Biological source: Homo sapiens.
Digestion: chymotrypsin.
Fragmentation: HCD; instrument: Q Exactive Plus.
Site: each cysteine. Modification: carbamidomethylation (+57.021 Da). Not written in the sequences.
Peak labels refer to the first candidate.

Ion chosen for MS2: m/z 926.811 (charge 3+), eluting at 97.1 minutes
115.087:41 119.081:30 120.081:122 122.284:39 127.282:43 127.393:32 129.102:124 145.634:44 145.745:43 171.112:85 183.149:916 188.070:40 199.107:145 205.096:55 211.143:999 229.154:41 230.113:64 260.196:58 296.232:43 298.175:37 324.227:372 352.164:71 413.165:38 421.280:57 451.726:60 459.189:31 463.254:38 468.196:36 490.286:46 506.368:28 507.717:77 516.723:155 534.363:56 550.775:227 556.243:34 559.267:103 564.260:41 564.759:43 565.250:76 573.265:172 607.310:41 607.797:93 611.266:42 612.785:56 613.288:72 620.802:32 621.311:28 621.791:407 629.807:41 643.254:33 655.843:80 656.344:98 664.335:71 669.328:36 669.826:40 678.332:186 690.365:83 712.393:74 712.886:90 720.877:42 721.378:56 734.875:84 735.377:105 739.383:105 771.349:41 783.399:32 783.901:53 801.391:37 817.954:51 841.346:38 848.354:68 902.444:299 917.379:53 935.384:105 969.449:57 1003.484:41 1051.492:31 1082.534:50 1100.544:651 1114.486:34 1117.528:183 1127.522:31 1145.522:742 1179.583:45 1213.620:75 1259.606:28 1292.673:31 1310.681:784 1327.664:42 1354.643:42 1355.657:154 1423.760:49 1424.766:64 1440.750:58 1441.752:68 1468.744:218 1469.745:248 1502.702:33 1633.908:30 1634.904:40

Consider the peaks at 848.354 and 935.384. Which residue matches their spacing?
It works out to 87.030, which fits serine (S) (residue mass 87.032).

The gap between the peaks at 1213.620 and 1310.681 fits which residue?
Measured gap 97.061 versus residue mass 97.053: a match to proline (P).

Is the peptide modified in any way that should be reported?
No reportable modification.

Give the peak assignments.
- 260.196: y2
- 490.286: y4
- 690.365: y6
- 902.444: y8
- 451.726: y8²⁺
- 1003.484: y9
- 1100.544: y10
- 550.775: y10²⁺
- 1213.620: y11
- 1310.681: y12
- 655.843: y12²⁺
- 1423.760: y13
- 1633.908: y15
- 230.113: b2
- 848.354: b7
- 935.384: b8
- 468.196: b8²⁺
- 516.723: b9²⁺
- 1145.522: b10
- 573.265: b10²⁺
- 621.791: b11²⁺
- 1355.657: b12
- 678.332: b12²⁺
- 1468.744: b13
- 734.875: b13²⁺
- 783.399: b14²⁺
- 1082.534: y10-H2O
- 1292.673: y12-H2O
- 917.379: b8-H2O
- 459.189: b8-H2O²⁺
- 507.717: b9-H2O²⁺
- 1127.522: b10-H2O
- 564.260: b10-H2O²⁺
- 612.785: b11-H2O²⁺
- 669.328: b12-H2O²⁺
- 669.826: b12-NH3²⁺
- 1117.528: a10
- 1327.664: a12
- 1440.750: a13
- 171.112: int. PT-CO
- 183.149: int. PI-CO
- 199.107: int. PT
- 211.143: int. PI
- 298.175: int. SPI
- 324.227: int. IPI
- 413.165: int. PDAE
- 421.280: int. PIPI
- 534.363: int. PIPIL
- 611.266: int. PTPDAE
- 643.254: int. PDAETE
- 564.759: b10-H2O²⁺+i
- 613.288: b11-H2O²⁺+i
- 656.344: y12²⁺+i
- 735.377: b13²⁺+i
- 783.901: b14²⁺+i
- 1424.766: y13+i
- 1441.752: a13+i
- 1469.745: b13+i
- 1634.904: y15+i

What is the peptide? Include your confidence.
TQDSRMESPIPILPLPTPDAETEKL
P(correct): 99%

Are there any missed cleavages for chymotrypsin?
No missed sites.